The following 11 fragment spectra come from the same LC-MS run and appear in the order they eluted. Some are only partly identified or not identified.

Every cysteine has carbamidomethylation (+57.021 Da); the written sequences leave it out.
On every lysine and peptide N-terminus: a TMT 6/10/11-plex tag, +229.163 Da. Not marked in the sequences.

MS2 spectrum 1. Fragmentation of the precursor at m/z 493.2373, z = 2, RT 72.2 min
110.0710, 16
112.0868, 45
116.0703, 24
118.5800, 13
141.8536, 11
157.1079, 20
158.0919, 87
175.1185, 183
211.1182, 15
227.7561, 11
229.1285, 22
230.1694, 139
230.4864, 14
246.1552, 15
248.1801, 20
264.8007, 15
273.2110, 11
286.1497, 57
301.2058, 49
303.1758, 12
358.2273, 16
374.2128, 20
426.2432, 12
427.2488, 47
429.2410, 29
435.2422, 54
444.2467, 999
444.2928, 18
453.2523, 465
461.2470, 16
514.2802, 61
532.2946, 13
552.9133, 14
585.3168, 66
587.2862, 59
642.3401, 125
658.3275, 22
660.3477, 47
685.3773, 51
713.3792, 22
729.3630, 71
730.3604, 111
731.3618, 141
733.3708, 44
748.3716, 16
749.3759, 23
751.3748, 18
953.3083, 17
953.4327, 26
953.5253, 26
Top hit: AGS[Phospho]SAGAR
Assignment confidence: 98%
Chemical formula: C33[13C]4H66N12[15N]O16P; Error: +0.8 ppm
Annotated peaks: 112.0868 (Imm-R-17), 157.1079 (y1-18), 158.0919 (y1-17), 175.1185 (y1), 229.1285 (y2-17), 230.1694 (intact tag), 246.1552 (y2), 273.2110 (a1), 286.1497 (y3-17), 301.2058 (b1), 303.1758 (y3), 358.2273 (b2), 374.2128 (y4), 427.2488 (b3-98), 444.2467 (precursor-98^2+), 461.2470 (y5), 514.2802 (b4-98), 585.3168 (b5-98), 587.2862 (y7-98), 642.3401 (b6-98), 713.3792 (b7-98)

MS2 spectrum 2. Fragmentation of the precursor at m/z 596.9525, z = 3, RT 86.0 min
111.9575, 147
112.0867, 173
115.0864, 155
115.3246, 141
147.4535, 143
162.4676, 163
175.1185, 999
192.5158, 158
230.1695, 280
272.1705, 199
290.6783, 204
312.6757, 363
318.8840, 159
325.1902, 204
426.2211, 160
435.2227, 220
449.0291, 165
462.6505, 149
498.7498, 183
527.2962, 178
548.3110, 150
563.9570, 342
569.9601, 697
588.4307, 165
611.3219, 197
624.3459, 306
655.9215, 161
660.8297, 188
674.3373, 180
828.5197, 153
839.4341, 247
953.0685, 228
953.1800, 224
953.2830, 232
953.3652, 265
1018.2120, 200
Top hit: not identified

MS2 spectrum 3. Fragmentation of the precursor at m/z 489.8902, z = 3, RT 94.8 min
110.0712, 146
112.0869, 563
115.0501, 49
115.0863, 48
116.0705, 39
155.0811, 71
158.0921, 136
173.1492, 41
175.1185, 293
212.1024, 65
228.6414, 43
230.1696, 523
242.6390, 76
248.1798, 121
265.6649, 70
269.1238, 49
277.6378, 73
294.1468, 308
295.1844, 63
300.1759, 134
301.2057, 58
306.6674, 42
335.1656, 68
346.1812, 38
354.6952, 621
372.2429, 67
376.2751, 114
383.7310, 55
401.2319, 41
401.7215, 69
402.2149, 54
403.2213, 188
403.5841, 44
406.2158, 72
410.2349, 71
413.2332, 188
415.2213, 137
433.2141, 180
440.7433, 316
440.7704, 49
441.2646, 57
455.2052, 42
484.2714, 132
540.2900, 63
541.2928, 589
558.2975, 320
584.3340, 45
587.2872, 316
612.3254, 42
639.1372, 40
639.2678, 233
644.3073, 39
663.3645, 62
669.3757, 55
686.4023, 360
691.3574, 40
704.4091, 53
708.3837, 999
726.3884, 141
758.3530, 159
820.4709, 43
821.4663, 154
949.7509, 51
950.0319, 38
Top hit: GGS[Phospho]AGAGGGPGGGGSR
Assignment confidence: 99%
Chemical formula: C51[13C]4H92N20[15N]O24P; Error: +1.5 ppm
Annotated peaks: 112.0869 (Imm-R-17), 158.0921 (y1-17), 175.1185 (y1), 212.1024 (GGP internal), 230.1696 (intact tag), 269.1238 (GGGP internal), 294.1468 (y7^2+), 413.2332 (b3-98), 433.2141 (y5), 484.2714 (b4-98), 541.2928 (b5-98), 587.2872 (y7), 612.3254 (b6-98), 639.2678 (b5), 644.3073 (y8), 758.3530 (y10)

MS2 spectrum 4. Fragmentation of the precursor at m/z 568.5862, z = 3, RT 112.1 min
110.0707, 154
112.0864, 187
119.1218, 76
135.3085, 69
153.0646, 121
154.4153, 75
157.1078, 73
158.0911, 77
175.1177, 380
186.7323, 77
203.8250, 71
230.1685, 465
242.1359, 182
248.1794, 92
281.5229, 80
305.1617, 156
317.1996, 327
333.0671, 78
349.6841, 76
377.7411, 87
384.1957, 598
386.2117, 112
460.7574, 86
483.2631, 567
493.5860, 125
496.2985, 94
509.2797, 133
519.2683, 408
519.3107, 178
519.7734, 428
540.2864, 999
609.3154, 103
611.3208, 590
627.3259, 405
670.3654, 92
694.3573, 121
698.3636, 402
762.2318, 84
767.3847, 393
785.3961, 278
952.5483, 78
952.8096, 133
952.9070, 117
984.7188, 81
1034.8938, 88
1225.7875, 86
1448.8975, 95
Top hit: no reliable match

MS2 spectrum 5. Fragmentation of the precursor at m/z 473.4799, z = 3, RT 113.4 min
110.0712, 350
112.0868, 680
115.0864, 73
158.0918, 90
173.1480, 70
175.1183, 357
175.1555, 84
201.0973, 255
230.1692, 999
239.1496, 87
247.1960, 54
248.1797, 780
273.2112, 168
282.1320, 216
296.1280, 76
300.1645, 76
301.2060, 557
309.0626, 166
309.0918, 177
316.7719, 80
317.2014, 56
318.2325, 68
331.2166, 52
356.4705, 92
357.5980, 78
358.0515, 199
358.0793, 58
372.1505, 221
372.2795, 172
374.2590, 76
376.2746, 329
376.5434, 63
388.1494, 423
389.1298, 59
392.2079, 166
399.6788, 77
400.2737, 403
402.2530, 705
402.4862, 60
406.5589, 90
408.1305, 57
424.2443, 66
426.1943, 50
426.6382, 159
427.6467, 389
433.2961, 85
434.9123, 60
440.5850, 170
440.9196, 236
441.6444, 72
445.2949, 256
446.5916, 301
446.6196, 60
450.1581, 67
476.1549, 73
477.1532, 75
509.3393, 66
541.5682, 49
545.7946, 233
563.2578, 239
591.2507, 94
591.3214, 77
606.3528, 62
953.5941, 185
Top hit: no peptide assigned

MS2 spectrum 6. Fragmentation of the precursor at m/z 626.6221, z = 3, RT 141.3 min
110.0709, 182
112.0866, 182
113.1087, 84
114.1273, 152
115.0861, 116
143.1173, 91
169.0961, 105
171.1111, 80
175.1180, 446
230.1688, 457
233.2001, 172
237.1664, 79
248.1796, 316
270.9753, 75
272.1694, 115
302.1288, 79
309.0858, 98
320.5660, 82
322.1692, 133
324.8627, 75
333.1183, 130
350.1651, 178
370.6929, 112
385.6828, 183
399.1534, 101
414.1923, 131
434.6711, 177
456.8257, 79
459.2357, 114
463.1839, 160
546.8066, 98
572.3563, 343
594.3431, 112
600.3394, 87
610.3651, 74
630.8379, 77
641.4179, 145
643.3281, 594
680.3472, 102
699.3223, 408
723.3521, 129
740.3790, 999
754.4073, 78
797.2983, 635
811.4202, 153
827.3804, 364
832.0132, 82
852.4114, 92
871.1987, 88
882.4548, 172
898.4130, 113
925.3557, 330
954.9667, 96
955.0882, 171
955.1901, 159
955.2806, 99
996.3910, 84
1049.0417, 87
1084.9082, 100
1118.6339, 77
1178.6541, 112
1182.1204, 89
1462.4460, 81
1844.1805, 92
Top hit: TVAS[Phospho]LTAGS[Phospho]HFGGGAR
Assignment confidence: 25%
Runners-up: T[Phospho]VASLTAGS[Phospho]HFGGGAR [5%]
The fragments leave the site open.
Annotated peaks, assuming the first: 110.0709 (Imm-H), 112.0866 (Imm-R-17), 175.1180 (y1), 230.1688 (intact tag), 385.6828 (y8-98^2+), 414.1923 (y9-98^2+), 434.6711 (y8^2+), 463.1839 (y9^2+), 827.3804 (y9-98), 882.4548 (b6), 898.4130 (y10-98), 925.3557 (y9), 996.3910 (y10)

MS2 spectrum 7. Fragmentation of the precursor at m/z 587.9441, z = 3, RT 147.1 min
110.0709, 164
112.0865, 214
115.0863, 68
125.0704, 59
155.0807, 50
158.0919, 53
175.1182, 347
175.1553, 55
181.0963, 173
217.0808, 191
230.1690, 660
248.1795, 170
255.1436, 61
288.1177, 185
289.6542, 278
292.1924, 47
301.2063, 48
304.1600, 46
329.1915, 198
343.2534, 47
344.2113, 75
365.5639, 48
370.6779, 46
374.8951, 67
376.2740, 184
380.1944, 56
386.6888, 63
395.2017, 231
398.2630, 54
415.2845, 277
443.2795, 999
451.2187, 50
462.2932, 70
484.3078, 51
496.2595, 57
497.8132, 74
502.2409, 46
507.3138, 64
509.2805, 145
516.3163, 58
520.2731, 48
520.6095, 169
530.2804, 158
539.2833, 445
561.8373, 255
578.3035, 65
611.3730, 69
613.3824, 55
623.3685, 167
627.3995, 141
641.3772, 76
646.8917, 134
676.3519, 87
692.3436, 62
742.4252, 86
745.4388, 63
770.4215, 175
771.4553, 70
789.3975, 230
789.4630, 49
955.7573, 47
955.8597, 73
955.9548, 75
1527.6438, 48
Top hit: no reliable match

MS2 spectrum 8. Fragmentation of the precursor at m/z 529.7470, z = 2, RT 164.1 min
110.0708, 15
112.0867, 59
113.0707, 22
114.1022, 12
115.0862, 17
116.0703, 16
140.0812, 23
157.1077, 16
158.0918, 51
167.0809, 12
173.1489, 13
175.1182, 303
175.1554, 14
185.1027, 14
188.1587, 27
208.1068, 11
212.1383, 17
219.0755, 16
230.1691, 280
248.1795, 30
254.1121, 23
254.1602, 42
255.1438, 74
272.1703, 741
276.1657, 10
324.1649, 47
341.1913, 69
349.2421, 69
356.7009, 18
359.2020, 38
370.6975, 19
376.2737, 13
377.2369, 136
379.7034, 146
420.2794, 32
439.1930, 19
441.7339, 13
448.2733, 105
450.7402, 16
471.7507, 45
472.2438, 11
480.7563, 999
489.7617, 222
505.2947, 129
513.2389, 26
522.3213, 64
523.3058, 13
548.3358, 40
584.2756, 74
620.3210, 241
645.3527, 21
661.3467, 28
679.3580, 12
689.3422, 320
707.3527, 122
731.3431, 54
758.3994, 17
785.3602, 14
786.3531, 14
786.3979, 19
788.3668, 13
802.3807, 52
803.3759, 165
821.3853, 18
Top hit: FAGDS[Phospho]PR
Assignment confidence: 90%
Chemical formula: C40[13C]4H69N11[15N]O16P; Error: -0.2 ppm
Annotated peaks: 112.0867 (Imm-R-17), 157.1077 (y1-18), 158.0918 (y1-17), 175.1182 (y1), 230.1691 (intact tag), 254.1602 (y2-18), 255.1438 (y2-17), 272.1703 (y2), 341.1913 (y3-98), 349.2421 (a1), 377.2369 (b1), 420.2794 (a2), 448.2733 (b2), 480.7563 (precursor-98^2+), 505.2947 (b3), 513.2389 (y5-98), 584.2756 (y6-98), 620.3210 (b4), 689.3422 (b5-98), 786.3979 (b6-98)

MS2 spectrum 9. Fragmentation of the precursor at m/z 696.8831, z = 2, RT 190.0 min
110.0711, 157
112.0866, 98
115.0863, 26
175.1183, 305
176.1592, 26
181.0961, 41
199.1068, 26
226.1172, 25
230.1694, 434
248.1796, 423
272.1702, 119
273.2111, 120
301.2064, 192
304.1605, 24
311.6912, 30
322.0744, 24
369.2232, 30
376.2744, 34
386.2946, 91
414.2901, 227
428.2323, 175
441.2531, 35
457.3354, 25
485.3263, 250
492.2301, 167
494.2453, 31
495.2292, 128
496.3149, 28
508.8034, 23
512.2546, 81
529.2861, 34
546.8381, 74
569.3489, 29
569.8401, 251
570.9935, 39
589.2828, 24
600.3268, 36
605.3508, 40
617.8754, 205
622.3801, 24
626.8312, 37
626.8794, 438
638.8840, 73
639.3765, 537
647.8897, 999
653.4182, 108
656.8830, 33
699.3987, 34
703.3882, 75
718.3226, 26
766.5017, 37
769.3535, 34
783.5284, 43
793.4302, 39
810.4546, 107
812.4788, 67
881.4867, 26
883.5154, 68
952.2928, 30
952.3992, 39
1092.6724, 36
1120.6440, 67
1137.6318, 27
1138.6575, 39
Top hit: ALAPALS[Phospho]RER
Assignment confidence: 90%
Chemical formula: C54[13C]4H103N17[15N]O19P; Error: +2.0 ppm
Annotated peaks: 112.0866 (Imm-R-17), 175.1183 (y1), 230.1694 (intact tag), 273.2111 (a1), 301.2064 (b1), 304.1605 (y2), 386.2946 (a2), 414.2901 (b2), 441.2531 (y8-98^2+), 457.3354 (a3), 485.3263 (b3), 496.3149 (b8-98^2+), 529.2861 (y4-98), 647.8897 (precursor-98^2+), 653.4182 (b5), 766.5017 (b6), 810.4546 (y7-98), 881.4867 (y8-98)

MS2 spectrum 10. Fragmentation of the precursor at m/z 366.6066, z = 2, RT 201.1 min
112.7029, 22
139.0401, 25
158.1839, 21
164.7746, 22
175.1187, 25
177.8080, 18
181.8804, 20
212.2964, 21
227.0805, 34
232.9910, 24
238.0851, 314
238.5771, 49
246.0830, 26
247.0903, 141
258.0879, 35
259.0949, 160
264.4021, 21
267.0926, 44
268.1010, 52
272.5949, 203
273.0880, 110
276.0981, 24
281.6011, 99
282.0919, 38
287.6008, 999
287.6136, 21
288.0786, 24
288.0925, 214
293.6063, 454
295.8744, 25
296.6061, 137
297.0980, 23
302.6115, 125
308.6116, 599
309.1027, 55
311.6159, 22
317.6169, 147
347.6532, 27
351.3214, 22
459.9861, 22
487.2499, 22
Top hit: unknown

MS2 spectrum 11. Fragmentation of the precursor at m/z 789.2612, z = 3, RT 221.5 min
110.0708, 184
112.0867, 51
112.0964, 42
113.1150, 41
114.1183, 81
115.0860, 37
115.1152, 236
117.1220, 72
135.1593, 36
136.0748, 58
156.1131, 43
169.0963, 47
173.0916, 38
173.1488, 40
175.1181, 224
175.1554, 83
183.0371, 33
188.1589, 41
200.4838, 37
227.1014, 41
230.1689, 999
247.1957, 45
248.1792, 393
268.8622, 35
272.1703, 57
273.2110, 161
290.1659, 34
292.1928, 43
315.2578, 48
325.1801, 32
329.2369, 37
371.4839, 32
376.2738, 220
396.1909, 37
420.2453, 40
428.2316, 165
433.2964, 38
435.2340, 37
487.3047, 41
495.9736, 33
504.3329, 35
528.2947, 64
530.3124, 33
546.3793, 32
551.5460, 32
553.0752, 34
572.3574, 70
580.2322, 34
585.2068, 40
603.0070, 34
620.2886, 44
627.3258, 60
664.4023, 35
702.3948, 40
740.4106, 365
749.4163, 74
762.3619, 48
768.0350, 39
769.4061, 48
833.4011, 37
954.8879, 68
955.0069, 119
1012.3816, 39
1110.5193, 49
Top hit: unidentified

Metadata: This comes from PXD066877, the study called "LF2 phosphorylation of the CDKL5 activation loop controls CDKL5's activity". The biological material was derived from Chlamydomonas reinhardtii. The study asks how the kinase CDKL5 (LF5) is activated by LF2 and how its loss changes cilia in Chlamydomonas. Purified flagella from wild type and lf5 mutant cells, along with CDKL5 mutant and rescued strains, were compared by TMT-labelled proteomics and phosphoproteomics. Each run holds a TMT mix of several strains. Recorded for this sample: method: TMT 6-plex, Q Exactive Plus. Proteins were digested with trypsin. Precursor fragmentation: HCD.